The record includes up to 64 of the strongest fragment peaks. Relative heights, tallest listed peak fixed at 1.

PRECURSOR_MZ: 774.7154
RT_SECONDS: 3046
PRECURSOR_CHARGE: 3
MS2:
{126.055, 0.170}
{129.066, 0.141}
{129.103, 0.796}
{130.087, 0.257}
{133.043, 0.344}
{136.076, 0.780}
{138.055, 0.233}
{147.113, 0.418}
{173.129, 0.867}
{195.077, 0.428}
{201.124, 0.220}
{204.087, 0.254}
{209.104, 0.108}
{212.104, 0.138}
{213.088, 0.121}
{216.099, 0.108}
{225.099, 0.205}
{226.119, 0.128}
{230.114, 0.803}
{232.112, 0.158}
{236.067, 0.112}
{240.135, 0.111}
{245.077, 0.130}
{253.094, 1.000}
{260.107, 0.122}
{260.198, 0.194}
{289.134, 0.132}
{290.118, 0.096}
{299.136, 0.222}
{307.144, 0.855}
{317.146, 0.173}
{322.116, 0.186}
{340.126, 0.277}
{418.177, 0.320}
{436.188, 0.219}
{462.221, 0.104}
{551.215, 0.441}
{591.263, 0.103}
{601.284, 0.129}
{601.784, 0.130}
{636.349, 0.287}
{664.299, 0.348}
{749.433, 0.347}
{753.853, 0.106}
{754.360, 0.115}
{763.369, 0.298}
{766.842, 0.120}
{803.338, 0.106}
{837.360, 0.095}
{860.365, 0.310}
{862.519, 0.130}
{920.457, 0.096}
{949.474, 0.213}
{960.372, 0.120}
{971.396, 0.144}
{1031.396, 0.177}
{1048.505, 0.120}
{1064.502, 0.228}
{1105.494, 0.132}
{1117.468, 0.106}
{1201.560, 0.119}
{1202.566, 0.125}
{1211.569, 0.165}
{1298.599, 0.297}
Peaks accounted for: 147.113 [y1] | 462.221 [y4] | 591.263 [y5] | 803.338 [y7] | 860.365 [y8] | 1117.468 [y10] | 636.349 [b7] | 749.433 [b8] | 862.519 [b9] | 129.103 [y1-H2O] | 130.087 [y1-NH3] | 971.396 [y9-NH3]
Top hit: GLHGSALIINTQEQGPDEGEEK
Conf.: 0.90
PTMs: none
Formula: C97H156N28O38
Monoisotopic mass: 2321.1135 Da
Mass error: +4.7 ppm
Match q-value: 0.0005
Taxon: Mus musculus
Observed mass: 2321.124 Da

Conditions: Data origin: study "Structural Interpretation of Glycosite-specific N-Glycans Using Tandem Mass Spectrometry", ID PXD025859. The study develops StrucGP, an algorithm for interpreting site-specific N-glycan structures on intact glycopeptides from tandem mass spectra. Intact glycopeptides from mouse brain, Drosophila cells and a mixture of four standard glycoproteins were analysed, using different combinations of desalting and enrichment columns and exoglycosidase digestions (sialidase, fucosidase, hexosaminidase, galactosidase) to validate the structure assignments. Sample details: organism: Mus musculus; material: brain; treatment: untreated; extract: MAX glycopeptide enrichment. Digested with trypsin. Mass spectrometer: Orbitrap Fusion Lumos. Fragmentation method: HCD.